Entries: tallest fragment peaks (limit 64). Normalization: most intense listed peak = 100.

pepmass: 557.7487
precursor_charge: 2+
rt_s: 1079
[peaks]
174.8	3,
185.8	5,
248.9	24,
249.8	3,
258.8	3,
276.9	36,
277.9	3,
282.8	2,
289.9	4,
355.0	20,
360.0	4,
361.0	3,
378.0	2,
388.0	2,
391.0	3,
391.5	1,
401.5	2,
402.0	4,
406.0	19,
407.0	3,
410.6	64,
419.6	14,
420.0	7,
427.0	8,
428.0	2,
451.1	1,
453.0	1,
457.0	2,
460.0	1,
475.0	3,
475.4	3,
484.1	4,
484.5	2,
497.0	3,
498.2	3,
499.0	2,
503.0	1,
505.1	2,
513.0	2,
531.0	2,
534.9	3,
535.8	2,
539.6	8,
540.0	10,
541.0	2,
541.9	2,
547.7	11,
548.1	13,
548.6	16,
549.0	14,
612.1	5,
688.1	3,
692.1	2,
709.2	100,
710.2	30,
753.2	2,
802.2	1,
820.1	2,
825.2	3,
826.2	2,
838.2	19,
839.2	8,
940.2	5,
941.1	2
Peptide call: FEEPGQHDR
Confidence: secure, 99%
Monoisotopic mass: 1113.4839 Da | Mass error: -1.0 ppm | Intensity explained: 73% | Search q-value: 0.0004 | Precursor neutral mass: 1113.483 Da
Identified fragments: [(248.9, "a2"), (276.9, "b2"), (289.9, "y2"), (355.0, "y6++"), (388.0, "b3-H2O"), (406.0, "b3"), (407.0, "b3 isotope"), (410.6, "y7-H2O++"), (419.6, "y7++"), (427.0, "y3"), (428.0, "y3 isotope"), (484.1, "y8++"), (503.0, "b4"), (548.6, "precursor-H2O++"), (612.1, "y5"), (688.1, "b6"), (709.2, "y6"), (710.2, "y6 isotope"), (825.2, "b7"), (838.2, "y7"), (839.2, "y7 isotope"), (940.2, "b8"), (941.1, "b8 isotope")]

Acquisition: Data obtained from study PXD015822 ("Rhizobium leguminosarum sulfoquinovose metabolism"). The sample was prepared from Rhizobium cf. leguminosarum. The study examines how Rhizobium leguminosarum metabolises sulfoquinovose by comparing whole-cell proteomes of cultures grown with and without sulfoquinovose. Five biological replicates per growth condition were analysed by label-free quantification. Whole-cell lysates in SDS buffer, acetone precipitation, urea/thiourea resuspension, TCEP reduction, chloroacetamide alkylation, overnight trypsin digestion, C18 StageTip cleanup; label-free DDA on LTQ Orbitrap Elite. The sample was digested using trypsin. Tandem mass spectra were obtained on LTQ Orbitrap Elite by means of CID fragmentation. Low-resolution MS/MS; allow 0.5 m/z on fragment masses.